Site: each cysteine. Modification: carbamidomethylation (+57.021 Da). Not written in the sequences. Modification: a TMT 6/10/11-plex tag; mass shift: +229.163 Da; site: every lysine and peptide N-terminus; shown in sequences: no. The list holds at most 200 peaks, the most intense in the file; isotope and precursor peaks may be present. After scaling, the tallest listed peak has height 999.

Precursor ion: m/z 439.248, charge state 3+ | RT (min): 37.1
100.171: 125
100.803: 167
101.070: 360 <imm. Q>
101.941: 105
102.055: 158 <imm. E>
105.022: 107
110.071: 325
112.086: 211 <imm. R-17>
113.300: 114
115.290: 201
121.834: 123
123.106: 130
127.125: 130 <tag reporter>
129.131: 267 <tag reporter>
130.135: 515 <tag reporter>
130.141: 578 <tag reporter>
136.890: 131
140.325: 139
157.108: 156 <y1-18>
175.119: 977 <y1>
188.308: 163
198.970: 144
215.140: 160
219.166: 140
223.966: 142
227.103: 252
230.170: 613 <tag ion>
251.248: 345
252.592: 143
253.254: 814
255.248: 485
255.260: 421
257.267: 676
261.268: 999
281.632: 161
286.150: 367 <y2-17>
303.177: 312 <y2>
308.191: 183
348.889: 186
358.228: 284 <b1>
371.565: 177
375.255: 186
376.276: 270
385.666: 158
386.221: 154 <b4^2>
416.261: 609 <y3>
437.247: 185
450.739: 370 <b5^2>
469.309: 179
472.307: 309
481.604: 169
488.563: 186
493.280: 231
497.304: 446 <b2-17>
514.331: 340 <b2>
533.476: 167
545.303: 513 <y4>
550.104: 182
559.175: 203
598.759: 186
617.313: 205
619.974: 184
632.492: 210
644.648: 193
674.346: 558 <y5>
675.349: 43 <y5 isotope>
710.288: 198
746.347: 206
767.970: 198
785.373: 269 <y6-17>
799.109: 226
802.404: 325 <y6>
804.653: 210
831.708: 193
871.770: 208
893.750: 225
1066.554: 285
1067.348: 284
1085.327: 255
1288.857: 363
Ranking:
- QRQEEIQR	99%
Mods: only the fixed ones
Chemical formula: C51[13C]4H95N18[15N]O18
Theoretical neutral mass: 1314.7207 Da
Bonds covered: 7 of 7
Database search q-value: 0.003
Protein's organism: Mytilus galloprovincialis
Precursor neutral mass: 1314.722 Da
Order taken from the database: none

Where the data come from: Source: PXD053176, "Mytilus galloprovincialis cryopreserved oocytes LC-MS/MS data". Sample from Mytilus galloprovincialis. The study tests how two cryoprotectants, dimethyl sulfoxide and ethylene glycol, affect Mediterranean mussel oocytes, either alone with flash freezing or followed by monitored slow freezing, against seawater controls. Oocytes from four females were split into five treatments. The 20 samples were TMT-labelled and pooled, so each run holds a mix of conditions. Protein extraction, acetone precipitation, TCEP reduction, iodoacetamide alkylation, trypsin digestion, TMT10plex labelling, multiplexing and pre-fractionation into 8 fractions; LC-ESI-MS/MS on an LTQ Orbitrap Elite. Recorded for this sample: material: oocytes; multiplexed conditions: seawater control, DMSO 1.5 M, ethylene glycol 1.5 M, each cryoprotectant with flash freezing or monitored slow freezing; fraction: 1. The peptides come from proteins digested with trypsin. Note that the instrument was LTQ Orbitrap Elite.